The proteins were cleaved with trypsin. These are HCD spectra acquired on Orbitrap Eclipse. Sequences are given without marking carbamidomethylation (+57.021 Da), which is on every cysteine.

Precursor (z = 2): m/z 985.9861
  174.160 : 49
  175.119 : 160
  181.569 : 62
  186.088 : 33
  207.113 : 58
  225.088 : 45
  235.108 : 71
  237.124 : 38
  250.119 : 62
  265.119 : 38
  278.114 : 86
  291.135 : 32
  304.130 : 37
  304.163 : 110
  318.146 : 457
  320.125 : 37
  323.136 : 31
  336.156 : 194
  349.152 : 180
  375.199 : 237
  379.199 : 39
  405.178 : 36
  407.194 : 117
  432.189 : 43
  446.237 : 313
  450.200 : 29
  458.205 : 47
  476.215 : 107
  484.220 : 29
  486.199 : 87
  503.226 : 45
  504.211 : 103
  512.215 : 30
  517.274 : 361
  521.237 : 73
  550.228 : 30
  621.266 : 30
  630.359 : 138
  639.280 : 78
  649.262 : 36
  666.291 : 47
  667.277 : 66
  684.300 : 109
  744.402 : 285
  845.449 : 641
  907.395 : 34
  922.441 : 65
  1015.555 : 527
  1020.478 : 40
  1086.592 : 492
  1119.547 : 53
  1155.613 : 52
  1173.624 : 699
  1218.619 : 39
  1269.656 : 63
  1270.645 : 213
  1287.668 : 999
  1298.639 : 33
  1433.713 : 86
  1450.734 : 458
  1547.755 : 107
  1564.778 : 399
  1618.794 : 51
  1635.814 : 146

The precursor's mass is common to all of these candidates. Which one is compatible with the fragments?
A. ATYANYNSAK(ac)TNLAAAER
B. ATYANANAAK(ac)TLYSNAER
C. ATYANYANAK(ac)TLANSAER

Answer: A
How many b and y ions does each candidate match? 19 for A, 10 for B and 11 for C.

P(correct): 99%
Ions assigned: 175.119 y(1), 186.088 internal-AN, 207.113 internal-YA-CO, 235.108 internal-YA, 237.124 internal-TY-CO, 250.119 internal-NY-CO, 265.119 internal-TY, 278.114 internal-NY, 304.163 y(2), 318.146 b(3)-H2O, 336.156 b(3), 349.152 internal-YAN, 375.199 y(3), 379.199 a(4), 407.194 b(4), 446.237 y(4), 450.200 internal-TYAN, 503.226 b(5)-H2O, 504.211 b(5)-NH3, 512.215 internal-YANY, 517.274 y(5), 521.237 b(5), 630.359 y(6), 666.291 b(6)-H2O, 667.277 b(6)-NH3, 684.300 b(6), 744.402 y(7), 845.449 y(8), 1015.555 y(9), 1086.592 y(10), 1155.613 y(11)-H2O, 1173.624 y(11), 1269.656 y(12)-H2O, 1270.645 y(12)-NH3, 1287.668 y(12), 1433.713 y(13)-NH3, 1450.734 y(13), 1547.755 y(14)-NH3, 1564.778 y(14), 1618.794 y(15)-NH3, 1635.814 y(15)